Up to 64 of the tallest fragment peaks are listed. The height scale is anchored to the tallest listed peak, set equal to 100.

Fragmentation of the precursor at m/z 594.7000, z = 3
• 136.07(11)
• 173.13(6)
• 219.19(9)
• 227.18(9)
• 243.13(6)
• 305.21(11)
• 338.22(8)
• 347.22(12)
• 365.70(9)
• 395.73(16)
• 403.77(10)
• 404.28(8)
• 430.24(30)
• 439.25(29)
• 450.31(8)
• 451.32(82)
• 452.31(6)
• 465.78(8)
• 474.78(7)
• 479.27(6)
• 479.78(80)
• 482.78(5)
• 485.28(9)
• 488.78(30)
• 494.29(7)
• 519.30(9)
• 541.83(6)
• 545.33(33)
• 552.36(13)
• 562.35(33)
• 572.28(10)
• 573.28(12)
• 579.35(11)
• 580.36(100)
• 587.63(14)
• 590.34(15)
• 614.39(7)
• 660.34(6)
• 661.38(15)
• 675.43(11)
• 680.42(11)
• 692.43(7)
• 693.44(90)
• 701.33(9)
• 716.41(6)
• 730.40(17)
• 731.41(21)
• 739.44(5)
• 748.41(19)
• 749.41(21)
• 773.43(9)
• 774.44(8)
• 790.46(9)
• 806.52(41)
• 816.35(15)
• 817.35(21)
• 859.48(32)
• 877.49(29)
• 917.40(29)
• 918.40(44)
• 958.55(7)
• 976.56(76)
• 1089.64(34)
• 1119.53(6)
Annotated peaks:
451.32 → y1
580.36 → y2
693.44 → y3
347.22 → y3(2+)
806.52 → y4
403.77 → y4(2+)
562.35 → b2
675.43 → b3
338.22 → b3(2+)
790.46 → b4
395.73 → b4(2+)
877.49 → b5
439.25 → b5(2+)
976.56 → b6
488.78 → b6(2+)
1089.64 → b7
545.33 → b7(2+)
773.43 → b4-NH3
859.48 → b5-H2O
430.24 → b5-H2O(2+)
958.55 → b6-H2O
479.78 → b6-H2O(2+)
227.18 → int(LL)
243.13 → int(LE)
Candidates:
  (ac)-SK(itraq8)LDSVLLEK(itraq8) - firm, 99%
Chemical formula: C66[13C]14H140N18[15N]2O24
Theoretical neutral mass: 1781.0760 Da
Error: +1.2 ppm
Intensity explained: 64%
Cleavages seen: 8 of 9
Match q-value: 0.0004
Taxon: Phaeodactylum tricornutum
Neutral mass: 1781.078 Da

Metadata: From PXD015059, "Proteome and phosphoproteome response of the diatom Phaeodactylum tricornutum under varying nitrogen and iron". The biological material was derived from Phaeodactylum tricornutum. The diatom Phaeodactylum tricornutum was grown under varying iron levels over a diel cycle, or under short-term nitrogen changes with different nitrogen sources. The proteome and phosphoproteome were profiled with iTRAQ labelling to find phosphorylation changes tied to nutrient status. Recorded for this sample: material: cells. The proteins underwent trypsin digestion. The mass spectrometer used for acquisition was LTQ Orbitrap Velos.